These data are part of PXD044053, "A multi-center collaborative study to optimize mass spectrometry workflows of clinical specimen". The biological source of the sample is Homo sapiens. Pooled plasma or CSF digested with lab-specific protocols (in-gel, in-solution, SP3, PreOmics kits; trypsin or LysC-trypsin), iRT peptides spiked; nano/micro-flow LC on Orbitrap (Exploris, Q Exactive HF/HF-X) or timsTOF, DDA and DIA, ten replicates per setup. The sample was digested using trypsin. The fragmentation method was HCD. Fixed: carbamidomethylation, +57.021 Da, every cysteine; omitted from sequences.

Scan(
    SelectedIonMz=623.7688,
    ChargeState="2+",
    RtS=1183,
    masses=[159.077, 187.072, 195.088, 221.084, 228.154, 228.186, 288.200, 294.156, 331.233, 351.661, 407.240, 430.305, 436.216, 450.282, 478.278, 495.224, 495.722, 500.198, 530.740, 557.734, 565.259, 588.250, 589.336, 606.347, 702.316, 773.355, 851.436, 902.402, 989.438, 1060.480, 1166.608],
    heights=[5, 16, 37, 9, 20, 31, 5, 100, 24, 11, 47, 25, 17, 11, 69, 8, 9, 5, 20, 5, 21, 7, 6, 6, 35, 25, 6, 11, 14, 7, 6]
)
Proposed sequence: ADASEAHESSSR [firm]
Elemental formula: C47H75N17O23
Calculated mass: 1245.5222 Da
Error: +0.7 ppm
Explained intensity: 33%
Bond coverage: 8 of 11
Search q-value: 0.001
Taxon: Homo sapiens
Neutral mass: 1245.523 Da
Termini: one end was not made by the enzyme
Fragment matches: 702.316 is y6, 773.355 is y7, 565.259 is y5, 530.740 is y10++, 436.216 is y4, 187.072 is b2, 989.438 is y9, 902.402 is y8, 351.661 is y6++, 495.722 is y9++ isotope, 495.224 is y9++, 588.250 is y11++, 1060.480 is y10, 159.077 is a2